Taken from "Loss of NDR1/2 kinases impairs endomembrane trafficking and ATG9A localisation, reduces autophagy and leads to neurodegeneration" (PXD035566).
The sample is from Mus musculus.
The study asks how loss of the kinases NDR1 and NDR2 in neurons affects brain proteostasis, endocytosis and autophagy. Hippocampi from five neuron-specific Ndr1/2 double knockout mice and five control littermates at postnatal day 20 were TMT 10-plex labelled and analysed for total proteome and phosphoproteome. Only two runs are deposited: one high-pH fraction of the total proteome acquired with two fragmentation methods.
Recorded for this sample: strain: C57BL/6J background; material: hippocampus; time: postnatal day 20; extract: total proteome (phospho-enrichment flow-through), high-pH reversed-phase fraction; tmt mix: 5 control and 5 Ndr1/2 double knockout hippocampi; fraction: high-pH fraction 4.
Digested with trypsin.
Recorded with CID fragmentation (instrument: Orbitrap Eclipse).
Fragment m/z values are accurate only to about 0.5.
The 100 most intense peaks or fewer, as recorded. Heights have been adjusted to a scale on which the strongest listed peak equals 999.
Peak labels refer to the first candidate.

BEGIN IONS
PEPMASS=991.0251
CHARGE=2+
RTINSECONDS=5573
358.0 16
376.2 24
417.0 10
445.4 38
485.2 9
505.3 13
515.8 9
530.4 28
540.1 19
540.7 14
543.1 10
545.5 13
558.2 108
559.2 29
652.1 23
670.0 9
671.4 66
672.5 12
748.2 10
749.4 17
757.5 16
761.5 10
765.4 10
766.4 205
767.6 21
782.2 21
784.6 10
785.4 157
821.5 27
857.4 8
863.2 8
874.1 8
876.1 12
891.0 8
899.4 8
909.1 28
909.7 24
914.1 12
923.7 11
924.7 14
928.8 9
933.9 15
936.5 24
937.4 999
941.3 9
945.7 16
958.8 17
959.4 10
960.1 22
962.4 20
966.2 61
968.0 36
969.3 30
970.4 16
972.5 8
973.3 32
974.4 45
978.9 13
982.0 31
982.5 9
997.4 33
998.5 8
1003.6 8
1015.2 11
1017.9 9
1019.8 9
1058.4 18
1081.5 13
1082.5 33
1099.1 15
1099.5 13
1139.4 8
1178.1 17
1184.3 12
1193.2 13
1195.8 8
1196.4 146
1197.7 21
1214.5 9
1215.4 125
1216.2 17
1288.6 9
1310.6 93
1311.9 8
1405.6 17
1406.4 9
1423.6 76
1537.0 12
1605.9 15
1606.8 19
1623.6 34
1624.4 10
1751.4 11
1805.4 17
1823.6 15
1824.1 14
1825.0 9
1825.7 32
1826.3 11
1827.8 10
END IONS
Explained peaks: 766.4 = y4; 785.4 = b5; 1196.4 = y7; 1215.4 = b8; 558.2 = b3; 1310.6 = y8; 1423.6 = y9; 671.4 = b4; 445.4 = b2; 1623.6 = y11; 997.4 = b7; 1082.5 = y6-NH3; 982.0 = p-H2O++; 559.2 = b3 iso1; 530.4 = a3; 376.2 = y1; 652.1 = y3; 767.6 = y4 iso1; 672.5 = b4 iso1; 1624.4 = y11 iso1; 998.5 = b7 iso1
Candidate: [TMT6plex]-QSIINPDW[Dioxidation]NFEK[TMT6plex]
Confidence in the match: 90%
Explained intensity: 37%
Cleavages seen: 9 of 11
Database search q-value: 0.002
From protein: Vesicle-fusing ATPase (Nsf, P46460)
Organism: Mus musculus
Order taken from the database: P6-D7, F10-E11